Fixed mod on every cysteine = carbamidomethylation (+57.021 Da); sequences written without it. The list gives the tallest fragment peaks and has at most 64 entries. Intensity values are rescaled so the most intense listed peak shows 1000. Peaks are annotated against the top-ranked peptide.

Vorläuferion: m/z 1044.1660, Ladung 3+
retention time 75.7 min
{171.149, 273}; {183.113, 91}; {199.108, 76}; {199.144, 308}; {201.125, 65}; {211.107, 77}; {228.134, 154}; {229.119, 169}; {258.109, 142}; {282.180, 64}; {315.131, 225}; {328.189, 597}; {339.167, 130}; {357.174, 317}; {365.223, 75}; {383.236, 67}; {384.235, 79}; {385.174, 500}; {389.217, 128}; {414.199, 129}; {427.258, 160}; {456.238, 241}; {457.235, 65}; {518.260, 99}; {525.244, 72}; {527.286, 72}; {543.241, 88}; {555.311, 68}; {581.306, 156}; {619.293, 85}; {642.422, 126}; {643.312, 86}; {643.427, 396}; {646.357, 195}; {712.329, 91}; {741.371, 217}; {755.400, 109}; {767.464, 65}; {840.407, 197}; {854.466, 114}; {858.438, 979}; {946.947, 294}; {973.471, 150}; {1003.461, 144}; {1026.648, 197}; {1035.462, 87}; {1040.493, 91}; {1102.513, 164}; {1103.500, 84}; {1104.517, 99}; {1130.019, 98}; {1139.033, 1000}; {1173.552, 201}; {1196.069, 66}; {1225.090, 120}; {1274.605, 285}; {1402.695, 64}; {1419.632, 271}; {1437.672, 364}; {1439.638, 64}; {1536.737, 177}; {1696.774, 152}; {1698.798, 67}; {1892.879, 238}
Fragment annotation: y3 +NQK = 389.217, y4 +E = 518.260, y5 +K = 646.357, y7 +PD = 858.438, y8 +D = 973.471, y9 +E = 1102.513, y10 +A = 1173.552, y11 +T = 1274.605, y12 +Y = 1437.672, y13 +V = 1536.737, y14 +C = 1696.774, y16 +PV = 1892.879, y16(2+) = 946.947, y20(2+) = 1139.033, b2 +VV = 199.144, b3 +E = 328.189, b4 +V = 427.258, b5 +Q = 555.311, b7 +EG = 741.371, b8 +I = 854.466, y9-NH3(2+) = 543.241, y12-H2O = 1419.632, y20-H2O(2+) = 1130.019, a2 = 171.149, PT internal = 199.108, VE-CO internal = 201.125, VQ internal = 228.134, VE internal = 229.119, QE internal = 258.109, QEG internal = 315.131, PTGE internal = 385.174, VQEG internal = 414.199, PVCVY internal = 619.293, PDKENQ internal = 712.329
Assignment: VVEVQEGIPTGEPVCVYTAEDPDKENQK [confident, 99%]
Modified residues: only the fixed ones; Precursor error: -1.6 ppm; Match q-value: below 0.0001; Organism: Homo sapiens; Precursor neutral mass: 3129.476 Da

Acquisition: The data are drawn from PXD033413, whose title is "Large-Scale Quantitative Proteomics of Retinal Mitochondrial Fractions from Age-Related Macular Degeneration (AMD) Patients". Species: Homo sapiens. Recorded for this sample: material: retinal pigment epithelium, organelle-enriched fraction; clinical group: no AMD (Minnesota Grading System stage 1). The digest was prepared with trypsin. MS used: Orbitrap Fusion Lumos.